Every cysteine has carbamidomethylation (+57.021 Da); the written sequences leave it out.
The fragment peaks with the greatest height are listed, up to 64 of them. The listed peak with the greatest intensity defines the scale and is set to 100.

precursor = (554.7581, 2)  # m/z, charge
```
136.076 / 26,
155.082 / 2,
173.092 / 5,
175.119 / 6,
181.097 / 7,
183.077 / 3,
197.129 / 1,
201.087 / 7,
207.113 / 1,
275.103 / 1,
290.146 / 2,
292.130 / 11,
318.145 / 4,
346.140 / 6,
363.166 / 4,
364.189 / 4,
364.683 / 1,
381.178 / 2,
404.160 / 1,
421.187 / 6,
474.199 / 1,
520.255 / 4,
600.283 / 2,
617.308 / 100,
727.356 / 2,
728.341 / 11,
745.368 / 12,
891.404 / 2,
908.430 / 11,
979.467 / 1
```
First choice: EAYQPVMDR
Confidence: 99%
Alternative assignments: nothing close
Calculated monoisotopic mass: 1107.5019 Da | Precursor error: -0.2 ppm | Share of listed intensity explained: 91% | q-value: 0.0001 | Protein's organism: Trichoplusia ni | Precursor neutral mass: 1107.502 Da | Order not shown by the fragments: none
Fragment annotation:
* 175.119 = y1+
* 290.146 = y2+
* 421.187 = y3+
* 520.255 = y4+
* 617.308 = y5+
* 745.368 = y6+
* 908.430 = y7+
* 979.467 = y8+
* 201.087 = b2+
* 404.160 = y3-NH3+
* 600.283 = y5-NH3+
* 727.356 = y6-H2O+
* 728.341 = y6-NH3+
* 891.404 = y7-NH3+
* 183.077 = b2-H2O+
* 346.140 = b3-H2O+
* 474.199 = b4-H2O+
* 173.092 = a2+
* 197.129 = internal-PV
* 292.130 = internal-YQ
* 363.166 = internal-AYQ
* 136.076 = immonium Y

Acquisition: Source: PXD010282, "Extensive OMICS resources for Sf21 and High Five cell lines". Species in the dataset: Spodoptera frugiperda and Trichoplusia ni. Sample conditions: strain: High Five; material: cells; extract: tryptic peptides, high pH reversed-phase prefractionated; method: MaxQuant Andromeda peak list, HCD FTMS. Proteins were subjected to digestion with trypsin. Fragment m/z values are singly charged equivalents where a charge could be assigned, and as recorded otherwise.